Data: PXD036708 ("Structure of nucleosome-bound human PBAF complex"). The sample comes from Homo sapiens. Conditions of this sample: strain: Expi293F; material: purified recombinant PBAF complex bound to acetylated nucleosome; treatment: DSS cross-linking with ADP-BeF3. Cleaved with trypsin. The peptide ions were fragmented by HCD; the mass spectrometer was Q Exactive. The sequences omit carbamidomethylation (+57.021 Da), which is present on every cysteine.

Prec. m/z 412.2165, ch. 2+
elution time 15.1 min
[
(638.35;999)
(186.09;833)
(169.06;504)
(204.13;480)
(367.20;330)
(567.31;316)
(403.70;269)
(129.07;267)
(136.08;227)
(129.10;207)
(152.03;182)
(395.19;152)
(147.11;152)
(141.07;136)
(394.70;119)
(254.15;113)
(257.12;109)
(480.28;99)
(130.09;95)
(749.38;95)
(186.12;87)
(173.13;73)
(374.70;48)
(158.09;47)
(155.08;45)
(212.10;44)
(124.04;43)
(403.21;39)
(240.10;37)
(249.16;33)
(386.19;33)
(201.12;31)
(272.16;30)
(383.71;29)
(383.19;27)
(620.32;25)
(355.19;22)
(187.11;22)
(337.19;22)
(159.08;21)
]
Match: GQASLYGK - 0.99
Modified residues: none
Calculated monoisotopic mass: 822.4236 Da
Explained intensity: 84%
Bond coverage: 7 of 7
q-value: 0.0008
Taxon: Homo sapiens
Observed mass: 822.418 Da
Order not shown by the fragments: none
Peak annotations: y6 at 638.35, b2 at 186.09, b2-NH3 at 169.06, y2 at 204.13, y3 at 367.20, y5 at 567.31, parent-NH3++ at 403.70, Y immonium at 136.08, y1-H2O at 129.10, y1 at 147.11, internal AS-H2O at 141.07, internal ASL-H2O at 254.15, b3 at 257.12, y4 at 480.28, y1-NH3 at 130.09, y7-NH3 at 749.38, y2-H2O at 186.12, internal SL-CO at 173.13, y7-H2O++ at 374.70, a2 at 158.09, parent-H2O++ at 403.21, b3-NH3 at 240.10, internal SL at 201.12, internal ASL at 272.16, y7++ at 383.71, y2-NH3 at 187.11, internal AS at 159.08